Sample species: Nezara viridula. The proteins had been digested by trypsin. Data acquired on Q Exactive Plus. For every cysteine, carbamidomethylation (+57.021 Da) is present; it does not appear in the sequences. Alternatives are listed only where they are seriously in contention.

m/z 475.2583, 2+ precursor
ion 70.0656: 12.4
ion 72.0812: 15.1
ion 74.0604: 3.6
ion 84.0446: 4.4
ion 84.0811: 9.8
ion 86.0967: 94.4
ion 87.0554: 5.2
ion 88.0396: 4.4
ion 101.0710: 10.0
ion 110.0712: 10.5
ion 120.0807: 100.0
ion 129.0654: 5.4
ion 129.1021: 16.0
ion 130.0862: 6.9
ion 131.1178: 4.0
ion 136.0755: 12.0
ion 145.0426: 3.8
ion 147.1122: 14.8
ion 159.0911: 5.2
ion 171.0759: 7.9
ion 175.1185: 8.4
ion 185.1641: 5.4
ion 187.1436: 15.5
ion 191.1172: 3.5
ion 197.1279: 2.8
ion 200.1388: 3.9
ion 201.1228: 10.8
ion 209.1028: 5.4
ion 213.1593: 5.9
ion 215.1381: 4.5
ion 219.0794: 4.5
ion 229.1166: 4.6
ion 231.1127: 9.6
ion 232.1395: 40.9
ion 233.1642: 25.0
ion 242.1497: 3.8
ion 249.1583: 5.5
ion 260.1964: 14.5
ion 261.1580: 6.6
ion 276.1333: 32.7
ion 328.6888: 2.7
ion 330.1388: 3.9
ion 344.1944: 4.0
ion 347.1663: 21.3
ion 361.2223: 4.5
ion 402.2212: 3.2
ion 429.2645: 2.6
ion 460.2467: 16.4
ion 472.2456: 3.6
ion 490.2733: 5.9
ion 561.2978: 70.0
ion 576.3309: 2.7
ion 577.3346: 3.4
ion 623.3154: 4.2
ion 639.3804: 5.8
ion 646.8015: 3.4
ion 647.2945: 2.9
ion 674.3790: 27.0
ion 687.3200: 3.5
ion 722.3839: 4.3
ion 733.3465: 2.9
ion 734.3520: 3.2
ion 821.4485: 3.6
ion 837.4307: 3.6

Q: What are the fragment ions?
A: 120.0807 is Imm-F, 86.0967 is Imm-L/I, 561.2978 is y5, 232.1395 is y2, 276.1333 is b3, 674.3790 is y6, 233.1642 is FI-CO internal, 347.1663 is y3, 460.2467 is y4, 187.1436 is IT-CO internal, 201.1228 is LN[Deamidated]-CO internal, 101.0710 is a2, 175.1185 is y1, 261.1580 is FI internal, 129.0654 is b2, 229.1166 is LN[Deamidated] internal, 215.1381 is IT internal, 330.1388 is y3-NH3, 821.4485 is y7, 74.0604 is Imm-T, 402.2212 is y7-H2O²⁺, 197.1279 is IT-H2O internal, 328.6888 is y6-H2O²⁺

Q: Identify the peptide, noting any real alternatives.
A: GAFITLN[Deamidated]GR (0.99)

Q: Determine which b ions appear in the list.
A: b2 and b3.

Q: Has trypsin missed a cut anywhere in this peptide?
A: No.

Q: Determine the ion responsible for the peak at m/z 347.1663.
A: mz=347.1663; ion=y3; description=the last 3 residues (NGR), charge 1+

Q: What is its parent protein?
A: Serine/threonine-protein phosphatase 5 (NEZAVI_LOCUS6633, A0A9P0H702), residues 446 to 454.